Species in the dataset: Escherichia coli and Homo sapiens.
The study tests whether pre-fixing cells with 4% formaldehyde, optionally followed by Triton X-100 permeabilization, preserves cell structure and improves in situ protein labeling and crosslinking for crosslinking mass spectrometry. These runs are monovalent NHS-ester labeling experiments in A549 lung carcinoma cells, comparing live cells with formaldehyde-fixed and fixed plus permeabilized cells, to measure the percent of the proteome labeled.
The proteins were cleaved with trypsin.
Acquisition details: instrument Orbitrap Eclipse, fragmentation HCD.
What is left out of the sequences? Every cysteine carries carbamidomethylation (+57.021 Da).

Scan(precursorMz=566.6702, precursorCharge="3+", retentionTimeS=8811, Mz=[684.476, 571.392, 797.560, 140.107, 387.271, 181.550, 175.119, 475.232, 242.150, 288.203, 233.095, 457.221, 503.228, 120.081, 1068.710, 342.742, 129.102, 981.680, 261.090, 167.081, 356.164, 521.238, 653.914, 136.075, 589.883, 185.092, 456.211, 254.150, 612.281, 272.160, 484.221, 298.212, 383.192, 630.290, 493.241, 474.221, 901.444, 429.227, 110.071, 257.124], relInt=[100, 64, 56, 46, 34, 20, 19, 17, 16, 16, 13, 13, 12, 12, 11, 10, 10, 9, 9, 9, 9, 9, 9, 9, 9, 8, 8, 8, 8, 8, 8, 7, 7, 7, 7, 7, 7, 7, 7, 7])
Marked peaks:
y1	175.12
a2	233.10
internal LQ	242.15
internal SK[Propionyl]-H2O	254.15
internal QQ	257.12
b2	261.09
internal SK[Propionyl]	272.16
y2	288.20
internal K[Propionyl]I	298.21
y5^2+	342.74
b3-H2O	356.16
y3	387.27
b4-H2O	484.22
y4	571.39
y9-H2O^2+	589.88
b5-H2O	612.28
b5	630.29
y10-H2O^2+	653.91
y5	684.48
y6	797.56
b7	901.44
y7	981.68
y8	1068.71
ID: EMLQQSK[Propionyl]ILK[Propionyl]VIR
Reliability: very likely, 90%
Molecular formula: C76H136N20O21S
Monoisotopic mass: 1696.9910 Da
Error: -1.3 ppm
Bond coverage: 9 of 12
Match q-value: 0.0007
Measured neutral mass: 1696.989 Da